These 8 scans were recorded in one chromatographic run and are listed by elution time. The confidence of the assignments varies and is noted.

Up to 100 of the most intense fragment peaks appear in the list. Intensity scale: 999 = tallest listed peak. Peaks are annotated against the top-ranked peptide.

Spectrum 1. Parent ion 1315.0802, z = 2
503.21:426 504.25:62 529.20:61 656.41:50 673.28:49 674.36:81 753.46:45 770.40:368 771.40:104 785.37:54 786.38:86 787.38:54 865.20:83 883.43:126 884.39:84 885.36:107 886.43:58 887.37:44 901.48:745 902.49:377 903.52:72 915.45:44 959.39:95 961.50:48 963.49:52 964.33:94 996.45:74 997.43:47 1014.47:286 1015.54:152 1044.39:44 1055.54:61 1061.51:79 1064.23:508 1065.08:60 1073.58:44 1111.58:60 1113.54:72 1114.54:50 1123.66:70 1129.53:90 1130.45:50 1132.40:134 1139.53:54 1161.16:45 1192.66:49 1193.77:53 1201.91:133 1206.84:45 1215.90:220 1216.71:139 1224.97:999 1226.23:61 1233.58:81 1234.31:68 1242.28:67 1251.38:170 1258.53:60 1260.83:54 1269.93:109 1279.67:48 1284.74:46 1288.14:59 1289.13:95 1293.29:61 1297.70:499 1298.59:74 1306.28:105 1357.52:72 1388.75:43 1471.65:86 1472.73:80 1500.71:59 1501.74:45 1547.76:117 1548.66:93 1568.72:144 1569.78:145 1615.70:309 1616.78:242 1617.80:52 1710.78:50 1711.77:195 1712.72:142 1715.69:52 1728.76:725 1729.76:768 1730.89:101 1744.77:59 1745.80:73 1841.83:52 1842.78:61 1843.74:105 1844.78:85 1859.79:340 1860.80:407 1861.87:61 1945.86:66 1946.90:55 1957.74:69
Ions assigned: b4 503.21 | b4 M+1 504.25 | b6 673.28 | y7-17 753.46 | y7 770.40 | y7 M+1 771.40 | b7 786.38 | b7 M+1 787.38 | y15^2+ 865.20 | b8-18 883.43 | y8 885.36 | y8 M+1 886.43 | b8 901.48 | b8 M+1 902.49 | y9-18 996.45 | y9 1014.47 | y9 M+1 1015.54 | b9-17 1044.39 | b9 1061.51 | y19^2+ 1064.23 | y10-18 1111.58 | y10 1129.53 | y10 M+1 1130.45 | y22^2+ 1251.38 | y11 1258.53 | precursor-18^2+ 1306.28 | y13 1471.65 | y13 M+1 1472.73 | b13 1500.71 | b13 M+1 1501.74 | y14 1568.72 | y14 M+1 1569.78 | b14 1615.70 | b14 M+1 1616.78 | y15-18 1710.78 | y15-17 1711.77 | y15-17 M+1 1712.72 | y15 1728.76 | y15 M+1 1729.76 | b15 1744.77 | b15 M+1 1745.80 | b16-18 1841.83 | y16 1843.74 | y16 M+1 1844.78 | b16 1859.79 | b16 M+1 1860.80 | a17 1945.86
Call: KVC[Carbamidomethyl]DGILDC[Carbamidomethyl]PGREDEN[Deamidated]NTSTGKY, probability 0.98
Calculated monoisotopic mass: 2628.1432 Da
Share of listed intensity explained: 62%

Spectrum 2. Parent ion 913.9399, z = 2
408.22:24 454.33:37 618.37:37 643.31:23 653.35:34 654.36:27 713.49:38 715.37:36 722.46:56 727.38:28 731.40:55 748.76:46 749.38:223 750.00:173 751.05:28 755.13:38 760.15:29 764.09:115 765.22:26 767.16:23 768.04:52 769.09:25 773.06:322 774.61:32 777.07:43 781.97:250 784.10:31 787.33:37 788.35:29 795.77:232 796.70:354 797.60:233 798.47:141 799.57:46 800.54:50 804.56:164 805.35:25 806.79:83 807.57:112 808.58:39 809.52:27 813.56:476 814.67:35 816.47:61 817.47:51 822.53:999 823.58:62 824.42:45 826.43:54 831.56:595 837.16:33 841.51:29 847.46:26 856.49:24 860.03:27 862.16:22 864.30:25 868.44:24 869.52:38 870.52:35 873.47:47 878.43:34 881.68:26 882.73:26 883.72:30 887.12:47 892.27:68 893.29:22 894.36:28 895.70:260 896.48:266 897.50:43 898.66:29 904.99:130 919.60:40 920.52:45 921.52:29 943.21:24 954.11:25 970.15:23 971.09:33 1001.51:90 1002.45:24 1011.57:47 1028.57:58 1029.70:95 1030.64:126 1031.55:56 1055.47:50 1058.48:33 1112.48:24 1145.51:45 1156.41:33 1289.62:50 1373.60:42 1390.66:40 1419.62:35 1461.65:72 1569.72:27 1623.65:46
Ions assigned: b4 454.33 | b6 715.37 | b16-18^2+ 773.06 | b16^2+ 781.97 | b7 816.47 | b17-18^2+ 822.53 | y9 826.43 | b17^2+ 831.56 | b8-17 856.49 | b8 873.47 | precursor-18^2+ 904.99 | b9 1001.51 | b9 M+1 1002.45 | y11 1011.57 | a10 1030.64 | b10 1058.48 | y12 1112.48 | b11 1145.51 | b13 1289.62 | b14 1390.66 | b15 1461.65 | y16 1569.72
Call: RTPVC[Carbamidomethyl]TTGQGSGSTATVF, probability 0.99
Calculated monoisotopic mass: 1825.8629 Da
Share of listed intensity explained: 38%

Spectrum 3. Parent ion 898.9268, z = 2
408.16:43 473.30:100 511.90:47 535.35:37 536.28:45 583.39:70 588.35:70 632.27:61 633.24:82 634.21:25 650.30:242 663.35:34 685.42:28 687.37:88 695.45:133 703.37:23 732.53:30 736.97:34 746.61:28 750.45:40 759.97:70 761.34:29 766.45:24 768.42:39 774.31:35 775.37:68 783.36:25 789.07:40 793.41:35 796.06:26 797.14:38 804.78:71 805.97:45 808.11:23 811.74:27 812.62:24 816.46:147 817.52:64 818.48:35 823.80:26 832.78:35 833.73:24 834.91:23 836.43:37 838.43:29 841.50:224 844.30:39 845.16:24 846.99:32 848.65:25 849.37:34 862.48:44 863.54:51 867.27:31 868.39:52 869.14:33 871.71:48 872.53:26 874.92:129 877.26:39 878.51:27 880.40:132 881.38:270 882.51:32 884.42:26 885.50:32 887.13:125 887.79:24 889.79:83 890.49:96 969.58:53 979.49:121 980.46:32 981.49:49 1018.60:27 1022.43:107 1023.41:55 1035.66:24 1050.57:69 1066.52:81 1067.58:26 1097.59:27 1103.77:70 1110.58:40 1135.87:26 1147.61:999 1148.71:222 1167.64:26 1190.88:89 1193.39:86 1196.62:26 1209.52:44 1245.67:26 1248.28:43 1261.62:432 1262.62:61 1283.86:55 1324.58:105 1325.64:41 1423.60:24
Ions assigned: b3 408.16 | y4 473.30 | b4 536.28 | y5 588.35 | b5-18 632.27 | b5-17 633.24 | b5-17 M+1 634.21 | b5 650.30 | y6 687.37 | y12^2+ 695.45 | y7 816.46 | y7 M+1 817.52 | y14^2+ 841.50 | precursor-18^2+ 889.79 | y8 979.49 | y8 M+1 980.46 | b8 981.49 | y9 1050.57 | b9 1110.58 | y10 1147.61 | y10 M+1 1148.71 | b10 1209.52 | y11 1261.62 | y11 M+1 1262.62 | b11 1324.58 | b11 M+1 1325.64 | b12 1423.60
Call: DYEKNPAYEVDVQAR, probability 0.99
Calculated monoisotopic mass: 1795.8377 Da
Share of listed intensity explained: 52%

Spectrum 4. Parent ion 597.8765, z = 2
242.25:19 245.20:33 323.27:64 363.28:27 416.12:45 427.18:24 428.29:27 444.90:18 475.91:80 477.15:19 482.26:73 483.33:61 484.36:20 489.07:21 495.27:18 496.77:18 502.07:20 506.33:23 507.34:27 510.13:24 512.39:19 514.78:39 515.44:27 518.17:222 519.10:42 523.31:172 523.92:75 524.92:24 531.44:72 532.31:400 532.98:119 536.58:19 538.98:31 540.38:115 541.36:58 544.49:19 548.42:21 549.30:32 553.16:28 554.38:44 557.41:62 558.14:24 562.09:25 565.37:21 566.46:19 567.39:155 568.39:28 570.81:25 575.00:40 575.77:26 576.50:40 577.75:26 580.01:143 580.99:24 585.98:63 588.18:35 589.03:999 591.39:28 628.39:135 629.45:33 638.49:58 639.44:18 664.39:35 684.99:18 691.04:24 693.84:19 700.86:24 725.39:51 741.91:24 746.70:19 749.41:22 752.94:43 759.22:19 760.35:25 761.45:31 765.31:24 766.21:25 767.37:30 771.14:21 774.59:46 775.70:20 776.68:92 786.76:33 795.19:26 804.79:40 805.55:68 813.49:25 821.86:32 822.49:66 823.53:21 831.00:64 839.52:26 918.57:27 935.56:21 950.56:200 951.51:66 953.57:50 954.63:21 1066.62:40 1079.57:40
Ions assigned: y2 245.20 | b4 428.29 | b10-18^2+ 523.31 | b10^2+ 532.31 | b5-17 540.38 | b5 557.41 | y5 567.39 | y5 M+1 568.39 | precursor-18^2+ 589.03 | b6 628.39 | b6 M+1 629.45 | y6 638.49 | y6 M+1 639.44 | b7 725.39 | b8-17 805.55 | b8 822.49 | b8 M+1 823.53 | y9-18 935.56 | b9 950.56 | b9 M+1 951.51 | y9 953.57 | y9 M+1 954.63 | y10 1066.62
Call: KLSVEAPPKIL, probability 0.99
Calculated monoisotopic mass: 1193.7384 Da
Share of listed intensity explained: 49%

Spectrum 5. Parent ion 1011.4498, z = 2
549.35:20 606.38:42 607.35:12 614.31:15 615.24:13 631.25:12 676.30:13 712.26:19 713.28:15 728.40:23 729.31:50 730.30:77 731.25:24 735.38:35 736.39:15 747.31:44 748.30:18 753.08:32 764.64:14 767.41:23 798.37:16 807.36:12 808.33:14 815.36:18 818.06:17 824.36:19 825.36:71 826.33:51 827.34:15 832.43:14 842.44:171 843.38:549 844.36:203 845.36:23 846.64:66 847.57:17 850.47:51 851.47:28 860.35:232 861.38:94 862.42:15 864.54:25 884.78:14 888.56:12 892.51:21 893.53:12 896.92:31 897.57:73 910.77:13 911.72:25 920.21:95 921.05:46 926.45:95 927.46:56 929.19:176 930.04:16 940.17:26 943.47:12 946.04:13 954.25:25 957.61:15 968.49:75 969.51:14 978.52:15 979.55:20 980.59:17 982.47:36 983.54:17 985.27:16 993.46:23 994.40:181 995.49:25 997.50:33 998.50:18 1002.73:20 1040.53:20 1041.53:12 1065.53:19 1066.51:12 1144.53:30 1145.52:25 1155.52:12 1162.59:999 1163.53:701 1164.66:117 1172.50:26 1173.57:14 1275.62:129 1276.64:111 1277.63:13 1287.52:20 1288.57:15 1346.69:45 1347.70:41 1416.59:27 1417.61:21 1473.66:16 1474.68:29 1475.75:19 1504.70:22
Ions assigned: y5 549.35 | y6 606.38 | y6 M+1 607.35 | b7-18 729.31 | b7-17 730.30 | b7-17 M+1 731.25 | y7 735.38 | y7 M+1 736.39 | b7 747.31 | b7 M+1 748.30 | b8-18 842.44 | b8-17 843.38 | b8-17 M+1 844.36 | y8 850.47 | y8 M+1 851.47 | b8 860.35 | b8 M+1 861.38 | y17^2+ 896.92 | b18^2+ 929.19 | y11 1162.59 | y11 M+1 1163.53 | b11 1172.50 | b11 M+1 1173.57 | y12 1275.62 | y12 M+1 1276.64 | b12 1287.52 | b12 M+1 1288.57 | y13 1346.69 | y13 M+1 1347.70 | b13 1416.59 | b13 M+1 1417.61 | y14 1474.68 | y14 M+1 1475.75
Call: NN[Deamidated]TGC[Carbamidomethyl]QALPSQDEGPSKAF, probability 0.60 / N[Deamidated]NTGC[Carbamidomethyl]QALPSQDEGPSKAF, probability 0.30 / NNTGC[Carbamidomethyl]Q[Deamidated]ALPSQDEGPSKAF, probability 0.05

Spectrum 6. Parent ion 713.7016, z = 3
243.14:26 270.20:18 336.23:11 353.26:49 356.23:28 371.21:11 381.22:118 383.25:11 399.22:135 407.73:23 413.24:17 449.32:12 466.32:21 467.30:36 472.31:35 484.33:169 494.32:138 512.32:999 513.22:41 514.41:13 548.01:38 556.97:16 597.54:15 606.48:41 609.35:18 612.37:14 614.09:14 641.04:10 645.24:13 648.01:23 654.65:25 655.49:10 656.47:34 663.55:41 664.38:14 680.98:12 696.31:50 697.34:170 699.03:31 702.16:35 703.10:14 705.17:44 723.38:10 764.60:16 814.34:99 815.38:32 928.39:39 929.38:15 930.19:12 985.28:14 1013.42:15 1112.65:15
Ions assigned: y3-18 399.22 | y7^2+ 407.73 | b12-18^2+ 548.01 | b13^2+ 606.48 | y12-18^2+ 648.01 | b14^2+ 663.55 | y7 814.34 | y7 M+1 815.38 | y8 928.39 | y8 M+1 929.38
Call: AVAGDVVSKVSVVNPTAQC[Carbamidomethyl]TH, probability 0.90
Calculated monoisotopic mass: 2138.0790 Da
Share of listed intensity explained: 17%

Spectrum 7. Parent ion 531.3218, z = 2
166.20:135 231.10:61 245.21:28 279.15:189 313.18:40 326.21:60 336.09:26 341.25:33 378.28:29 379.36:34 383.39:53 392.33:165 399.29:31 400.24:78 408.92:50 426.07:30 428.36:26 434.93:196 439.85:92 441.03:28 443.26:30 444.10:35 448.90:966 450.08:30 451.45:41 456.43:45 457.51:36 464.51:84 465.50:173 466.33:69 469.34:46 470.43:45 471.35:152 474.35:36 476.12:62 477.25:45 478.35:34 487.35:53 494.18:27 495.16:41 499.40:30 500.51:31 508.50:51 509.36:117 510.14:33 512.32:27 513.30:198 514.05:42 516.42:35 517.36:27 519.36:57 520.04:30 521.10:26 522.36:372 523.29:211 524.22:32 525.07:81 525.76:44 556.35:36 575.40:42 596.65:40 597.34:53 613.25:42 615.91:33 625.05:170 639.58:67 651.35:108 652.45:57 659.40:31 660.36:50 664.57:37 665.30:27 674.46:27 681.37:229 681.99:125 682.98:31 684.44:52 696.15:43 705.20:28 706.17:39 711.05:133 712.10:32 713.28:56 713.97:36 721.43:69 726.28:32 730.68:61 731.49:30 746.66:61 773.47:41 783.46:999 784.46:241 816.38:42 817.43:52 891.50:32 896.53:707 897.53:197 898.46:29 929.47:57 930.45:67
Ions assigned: y1 166.20 | y2 279.15 | a4 313.18 | b4 341.25 | y3 378.28 | b9^2+ 392.33 | b10^2+ 448.90 | b5 469.34 | b6-17 509.36 | precursor-18^2+ 522.36 | b7 597.34 | b8 684.44 | y7 721.43 | b9 783.46 | b9 M+1 784.46 | y8-17 817.43 | y9 891.50 | b10 896.53 | b10 M+1 897.53
Call: IGGIKGASVIF, probability 0.99
Calculated monoisotopic mass: 1060.6281 Da
Share of listed intensity explained: 49%

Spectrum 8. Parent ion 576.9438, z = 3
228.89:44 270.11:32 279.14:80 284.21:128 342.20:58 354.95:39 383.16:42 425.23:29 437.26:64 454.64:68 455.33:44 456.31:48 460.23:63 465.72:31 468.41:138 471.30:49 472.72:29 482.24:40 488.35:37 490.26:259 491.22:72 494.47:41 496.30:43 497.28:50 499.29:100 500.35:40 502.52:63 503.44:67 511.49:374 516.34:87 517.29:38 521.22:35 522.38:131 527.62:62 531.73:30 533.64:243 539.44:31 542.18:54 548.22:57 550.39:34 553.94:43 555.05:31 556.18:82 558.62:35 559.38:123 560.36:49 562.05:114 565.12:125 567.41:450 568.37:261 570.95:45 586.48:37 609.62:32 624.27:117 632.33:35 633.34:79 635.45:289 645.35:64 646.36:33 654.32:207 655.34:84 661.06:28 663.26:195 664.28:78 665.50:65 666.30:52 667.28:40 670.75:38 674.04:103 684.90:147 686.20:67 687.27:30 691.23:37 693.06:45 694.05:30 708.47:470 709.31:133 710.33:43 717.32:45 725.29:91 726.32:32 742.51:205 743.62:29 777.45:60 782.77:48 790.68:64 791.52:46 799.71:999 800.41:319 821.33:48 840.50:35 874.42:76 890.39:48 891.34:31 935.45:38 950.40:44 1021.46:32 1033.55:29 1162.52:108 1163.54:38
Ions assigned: b5^2+ 284.21 | b3 342.20 | y4 460.23 | b9^2+ 511.49 | b5 567.41 | b11^2+ 635.45 | b12^2+ 684.90 | y6 708.47 | y6 M+1 709.31 | b13^2+ 742.51 | b14^2+ 799.71 | b9 1021.46 | y10 1162.52 | y10 M+1 1163.54
Call: NRAPQPDELPEVDNL with a sodium ion in place of a proton (+21.982 Da) (unlocalised), probability 0.90

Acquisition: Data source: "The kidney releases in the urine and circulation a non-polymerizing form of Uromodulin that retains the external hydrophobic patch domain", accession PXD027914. Material from Homo sapiens was analysed. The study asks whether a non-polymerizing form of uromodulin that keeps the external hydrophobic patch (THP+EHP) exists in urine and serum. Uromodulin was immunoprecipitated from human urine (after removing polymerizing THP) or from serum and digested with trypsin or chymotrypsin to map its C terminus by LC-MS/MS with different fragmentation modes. Sample conditions: method: Orbitrap Fusion Lumos, chymotrypsin digest, CID. Digestion protease: chymotrypsin. Ions fragmented via CID. Fragment tolerance: 0.5 m/z.